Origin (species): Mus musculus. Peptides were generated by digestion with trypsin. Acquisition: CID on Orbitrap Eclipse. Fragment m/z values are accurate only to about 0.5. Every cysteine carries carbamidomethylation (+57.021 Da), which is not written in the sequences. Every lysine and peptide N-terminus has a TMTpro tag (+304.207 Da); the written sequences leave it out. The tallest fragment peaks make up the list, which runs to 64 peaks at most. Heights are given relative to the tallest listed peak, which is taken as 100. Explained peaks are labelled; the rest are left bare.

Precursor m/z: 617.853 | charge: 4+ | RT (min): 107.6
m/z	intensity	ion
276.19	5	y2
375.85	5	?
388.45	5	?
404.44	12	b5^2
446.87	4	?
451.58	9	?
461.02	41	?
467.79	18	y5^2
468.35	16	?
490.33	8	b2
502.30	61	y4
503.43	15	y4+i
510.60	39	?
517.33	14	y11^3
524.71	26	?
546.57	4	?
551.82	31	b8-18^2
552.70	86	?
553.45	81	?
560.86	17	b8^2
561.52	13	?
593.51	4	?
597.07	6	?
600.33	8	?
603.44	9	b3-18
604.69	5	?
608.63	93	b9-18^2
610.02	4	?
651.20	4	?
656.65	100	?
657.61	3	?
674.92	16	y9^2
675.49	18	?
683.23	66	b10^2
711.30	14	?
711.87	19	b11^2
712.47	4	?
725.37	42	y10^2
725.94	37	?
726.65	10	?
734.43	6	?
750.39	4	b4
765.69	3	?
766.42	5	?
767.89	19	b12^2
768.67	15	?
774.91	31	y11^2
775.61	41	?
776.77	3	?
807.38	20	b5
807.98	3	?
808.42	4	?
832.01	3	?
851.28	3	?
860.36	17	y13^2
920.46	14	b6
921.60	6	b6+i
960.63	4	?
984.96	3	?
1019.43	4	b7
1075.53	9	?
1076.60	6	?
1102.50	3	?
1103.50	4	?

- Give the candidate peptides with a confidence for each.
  {"ANMEGIVTIMGLKPETR": "high"}

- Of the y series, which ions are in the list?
  y2, y4, y5, y9, y10, y11 and y13.

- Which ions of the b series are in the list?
  b2, b4, b5, b6, b7, b8, b10, b11 and b12.

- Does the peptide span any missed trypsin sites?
  The peptide contains none.

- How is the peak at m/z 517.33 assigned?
  The annotation at m/z 517.33 is y11^3, which stands for the last 11 residues (VTIMGLKPETR), charge 3+.